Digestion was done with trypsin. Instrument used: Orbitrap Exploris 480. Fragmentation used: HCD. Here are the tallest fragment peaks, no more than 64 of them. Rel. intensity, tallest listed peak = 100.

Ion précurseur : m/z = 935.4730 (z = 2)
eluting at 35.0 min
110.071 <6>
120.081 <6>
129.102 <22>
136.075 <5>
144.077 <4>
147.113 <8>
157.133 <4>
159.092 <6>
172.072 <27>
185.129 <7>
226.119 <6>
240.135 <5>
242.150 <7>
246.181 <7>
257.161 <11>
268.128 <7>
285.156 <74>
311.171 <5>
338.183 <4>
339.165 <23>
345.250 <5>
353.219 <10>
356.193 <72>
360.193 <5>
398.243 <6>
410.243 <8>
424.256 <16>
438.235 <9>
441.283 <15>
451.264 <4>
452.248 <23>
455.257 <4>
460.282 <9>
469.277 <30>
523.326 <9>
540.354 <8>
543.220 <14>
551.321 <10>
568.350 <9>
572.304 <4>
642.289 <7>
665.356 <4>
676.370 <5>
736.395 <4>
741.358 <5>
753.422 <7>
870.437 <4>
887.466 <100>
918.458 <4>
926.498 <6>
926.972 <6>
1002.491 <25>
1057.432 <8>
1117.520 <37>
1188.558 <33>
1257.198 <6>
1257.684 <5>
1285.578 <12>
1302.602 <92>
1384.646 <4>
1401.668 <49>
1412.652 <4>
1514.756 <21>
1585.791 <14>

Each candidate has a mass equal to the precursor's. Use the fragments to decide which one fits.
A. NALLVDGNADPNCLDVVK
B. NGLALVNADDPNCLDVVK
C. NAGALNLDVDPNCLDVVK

Answer: B, NGLALVNADDPNCLDVVK. Series b and y, matched ions: 7 for A, 19 for B and 7 for C.

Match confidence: 0.99
Fragment ions:
m/z 147.113: y1
m/z 246.181: y2
m/z 345.250: y3
m/z 460.282: y4
m/z 676.370: y6
m/z 887.466: y8
m/z 1002.491: y9
m/z 1117.520: y10
m/z 1188.558: y11
m/z 1302.602: y12
m/z 1401.668: y13
m/z 1514.756: y14
m/z 1585.791: y15
m/z 172.072: b2
m/z 285.156: b3
m/z 356.193: b4
m/z 469.277: b5
m/z 568.350: b6
m/z 753.422: b8
m/z 129.102: y1-H2O
m/z 870.437: y8-NH3
m/z 1285.578: y12-NH3
m/z 1384.646: y13-NH3
m/z 268.128: b3-NH3
m/z 338.183: b4-H2O
m/z 339.165: b4-NH3
m/z 451.264: b5-H2O
m/z 452.248: b5-NH3
m/z 551.321: b6-NH3
m/z 665.356: b7-NH3
m/z 736.395: b8-NH3
m/z 144.077: a2
m/z 257.161: a3
m/z 441.283: a5
m/z 540.354: a6
m/z 157.133: int(LA-CO)
m/z 185.129: int(LA)
m/z 242.150: int(GLA)
m/z 398.243: int(ALVN)
m/z 543.220: int(PNCLD)
m/z 642.289: int(PNCLDV)